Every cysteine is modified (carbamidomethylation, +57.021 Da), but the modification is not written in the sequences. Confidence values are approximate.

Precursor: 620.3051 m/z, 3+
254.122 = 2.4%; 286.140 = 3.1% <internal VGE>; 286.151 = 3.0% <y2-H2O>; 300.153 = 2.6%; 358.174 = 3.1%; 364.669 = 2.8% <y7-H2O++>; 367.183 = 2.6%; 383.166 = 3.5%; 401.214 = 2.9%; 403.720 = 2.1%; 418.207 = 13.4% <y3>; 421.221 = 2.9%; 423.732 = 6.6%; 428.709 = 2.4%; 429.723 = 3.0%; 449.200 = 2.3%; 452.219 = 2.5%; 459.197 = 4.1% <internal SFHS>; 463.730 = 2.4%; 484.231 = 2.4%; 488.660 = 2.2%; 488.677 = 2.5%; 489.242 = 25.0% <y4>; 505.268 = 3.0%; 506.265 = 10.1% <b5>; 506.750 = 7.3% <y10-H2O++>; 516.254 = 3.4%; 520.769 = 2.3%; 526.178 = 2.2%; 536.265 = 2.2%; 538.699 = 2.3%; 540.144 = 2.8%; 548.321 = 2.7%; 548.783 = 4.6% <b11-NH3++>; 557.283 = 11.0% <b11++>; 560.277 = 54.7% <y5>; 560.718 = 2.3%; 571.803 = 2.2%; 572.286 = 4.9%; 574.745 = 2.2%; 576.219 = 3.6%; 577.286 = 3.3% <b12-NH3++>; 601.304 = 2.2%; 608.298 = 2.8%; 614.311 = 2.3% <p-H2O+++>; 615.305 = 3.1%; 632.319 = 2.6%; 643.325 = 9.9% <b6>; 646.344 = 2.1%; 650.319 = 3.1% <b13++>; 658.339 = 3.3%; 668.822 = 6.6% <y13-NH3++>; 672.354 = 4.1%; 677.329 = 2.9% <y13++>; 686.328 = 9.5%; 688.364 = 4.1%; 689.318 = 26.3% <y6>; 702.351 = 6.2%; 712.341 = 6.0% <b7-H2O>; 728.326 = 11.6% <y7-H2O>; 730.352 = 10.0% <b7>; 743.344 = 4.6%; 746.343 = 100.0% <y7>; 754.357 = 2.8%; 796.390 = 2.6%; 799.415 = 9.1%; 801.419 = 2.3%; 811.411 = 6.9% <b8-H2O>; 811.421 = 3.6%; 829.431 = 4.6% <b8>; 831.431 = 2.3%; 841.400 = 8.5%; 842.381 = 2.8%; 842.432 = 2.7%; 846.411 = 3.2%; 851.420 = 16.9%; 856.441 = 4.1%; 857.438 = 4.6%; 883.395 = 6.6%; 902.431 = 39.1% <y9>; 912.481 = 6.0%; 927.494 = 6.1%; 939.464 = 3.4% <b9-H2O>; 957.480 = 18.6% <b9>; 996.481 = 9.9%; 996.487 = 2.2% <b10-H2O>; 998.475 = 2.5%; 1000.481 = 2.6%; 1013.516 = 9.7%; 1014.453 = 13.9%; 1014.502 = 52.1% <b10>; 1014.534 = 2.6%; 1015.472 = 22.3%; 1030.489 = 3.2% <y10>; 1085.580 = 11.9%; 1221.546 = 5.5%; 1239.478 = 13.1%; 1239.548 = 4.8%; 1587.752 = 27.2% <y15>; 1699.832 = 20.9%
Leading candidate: SALSFHSVQGVGEAANER [very strong]
Modifications: none
Formula: C78H123N25O28
Monoisotopic mass: 1857.8969 Da
Matched intensity: 59%
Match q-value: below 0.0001
From protein: Chaperone protein dnaK (CCNA_01543, A0A0H3C6X4)
Residues: 52-69
Observed mass: 1857.893 Da
Order not shown by the fragments: S1-L3, S4-F5, N16-R18

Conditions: Sample source (organism): Caulobacter vibrioides NA1000. Recorded for this sample: strain: NA1000; medium: PYE. Proteins were digested with trypsin. Data were collected on timsTOF Pro.